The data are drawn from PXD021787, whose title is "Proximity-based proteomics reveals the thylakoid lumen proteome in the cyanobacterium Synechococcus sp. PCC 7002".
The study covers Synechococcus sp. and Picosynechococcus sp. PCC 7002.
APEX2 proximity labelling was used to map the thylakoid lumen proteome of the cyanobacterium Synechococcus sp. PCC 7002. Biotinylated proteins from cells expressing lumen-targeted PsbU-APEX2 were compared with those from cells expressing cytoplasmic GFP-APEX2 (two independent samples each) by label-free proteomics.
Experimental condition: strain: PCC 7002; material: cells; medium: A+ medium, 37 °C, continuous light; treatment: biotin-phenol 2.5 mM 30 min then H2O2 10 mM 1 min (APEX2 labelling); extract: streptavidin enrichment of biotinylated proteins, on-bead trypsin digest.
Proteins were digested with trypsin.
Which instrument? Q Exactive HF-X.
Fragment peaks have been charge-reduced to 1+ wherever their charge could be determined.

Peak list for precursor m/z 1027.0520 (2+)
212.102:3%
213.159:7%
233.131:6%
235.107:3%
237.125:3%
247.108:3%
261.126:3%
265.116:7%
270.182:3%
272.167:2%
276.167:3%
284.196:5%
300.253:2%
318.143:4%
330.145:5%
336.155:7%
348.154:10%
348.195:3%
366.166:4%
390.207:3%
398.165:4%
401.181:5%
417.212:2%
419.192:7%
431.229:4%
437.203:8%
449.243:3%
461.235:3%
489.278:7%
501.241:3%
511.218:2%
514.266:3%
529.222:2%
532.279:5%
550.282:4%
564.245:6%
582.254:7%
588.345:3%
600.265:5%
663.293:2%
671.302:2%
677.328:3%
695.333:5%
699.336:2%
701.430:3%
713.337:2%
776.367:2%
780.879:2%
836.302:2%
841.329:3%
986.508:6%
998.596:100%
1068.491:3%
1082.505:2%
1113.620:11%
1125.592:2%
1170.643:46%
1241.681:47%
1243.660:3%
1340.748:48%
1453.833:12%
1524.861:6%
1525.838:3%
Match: YTTYAIVAGDPSILVVNTR [0.99]
Mods: none | Chemical formula: C93H149N23O29 | Matched intensity: 76% | Backbone bonds with an ion: 14 of 18 | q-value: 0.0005 | From protein: Phycobiliprotein ApcE (apcE, O68973) | Protein positions: 158-176 | Neutral mass: 2052.089 Da
Identified fragments:
m/z 276.167: y2
m/z 390.207: y3
m/z 489.278: y4
m/z 588.345: y5
m/z 701.430: y6
m/z 998.596: y9
m/z 1113.620: y10
m/z 1170.643: y11
m/z 1241.681: y12
m/z 1340.748: y13
m/z 1453.833: y14
m/z 1524.861: y15
m/z 265.116: b2
m/z 366.166: b3
m/z 529.222: b4
m/z 600.265: b5
m/z 247.108: b2-H2O
m/z 348.154: b3-H2O
m/z 511.218: b4-H2O
m/z 582.254: b5-H2O
m/z 695.333: b6-H2O
m/z 237.125: a2
m/z 213.159: internal IV
m/z 235.107: internal YA
m/z 284.196: internal AIV
m/z 318.143: internal TYA-H2O
m/z 336.155: internal TYA
m/z 437.203: internal TTYA